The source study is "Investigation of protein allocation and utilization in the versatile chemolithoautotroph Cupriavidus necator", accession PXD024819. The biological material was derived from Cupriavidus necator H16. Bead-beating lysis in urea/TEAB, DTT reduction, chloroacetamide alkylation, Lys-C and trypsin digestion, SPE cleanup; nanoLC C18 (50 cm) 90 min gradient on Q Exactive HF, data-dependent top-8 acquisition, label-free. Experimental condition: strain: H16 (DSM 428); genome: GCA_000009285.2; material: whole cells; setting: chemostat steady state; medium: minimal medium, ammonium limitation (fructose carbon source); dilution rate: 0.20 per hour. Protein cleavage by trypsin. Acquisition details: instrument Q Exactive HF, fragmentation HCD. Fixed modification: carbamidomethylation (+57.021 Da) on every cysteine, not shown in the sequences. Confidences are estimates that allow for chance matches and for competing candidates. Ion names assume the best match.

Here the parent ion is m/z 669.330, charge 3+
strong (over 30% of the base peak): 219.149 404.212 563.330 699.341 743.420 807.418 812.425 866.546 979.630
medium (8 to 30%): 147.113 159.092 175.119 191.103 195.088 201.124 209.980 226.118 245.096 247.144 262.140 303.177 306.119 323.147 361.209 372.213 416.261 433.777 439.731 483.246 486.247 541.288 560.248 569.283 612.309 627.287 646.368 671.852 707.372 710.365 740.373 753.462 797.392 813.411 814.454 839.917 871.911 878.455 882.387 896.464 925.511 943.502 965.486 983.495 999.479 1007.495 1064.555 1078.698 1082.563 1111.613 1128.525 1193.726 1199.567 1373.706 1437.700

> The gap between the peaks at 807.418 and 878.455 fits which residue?
They sit 71.037 apart, and that matches alanine (A) (residue mass 71.037).

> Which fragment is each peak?
y1 175.119
y2 303.177
y3 416.261
y4 563.330
y5 710.365
y6 807.418
y6++ 404.212
y7 878.455
y7++ 439.731
y8 1007.495
y11 1437.700
b2 247.144
b5 569.283
b7 813.411
b8 999.479
b9 1128.525
b10 1199.567
y5-CH4SO 646.368
y6-CH4SO 743.420
y6-CH4SO++ 372.213
y7-CH4SO 814.454
y8-CH4SO 943.502
y11-CH4SO 1373.706
y14-NH3++ 871.911
a2 219.149
a5 541.288
internal GH 195.088
internal PM[Oxidation] 245.096
internal QGH 323.147
internal PFWE 560.248
imm. W 159.092

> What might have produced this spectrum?
FVQGHPFWEAPM[Oxidation]FLQR (99%)
Probable second peptide in the scan: HFDQVIGVSVLLSVDNHK [z=3] - y1 147.113, y5 612.309, b5 627.287, y6 699.341, b6 740.373, b7 797.392, y7 812.425, b8 896.464, y8 925.511, b9 983.495, b10 1082.563, y10 1111.613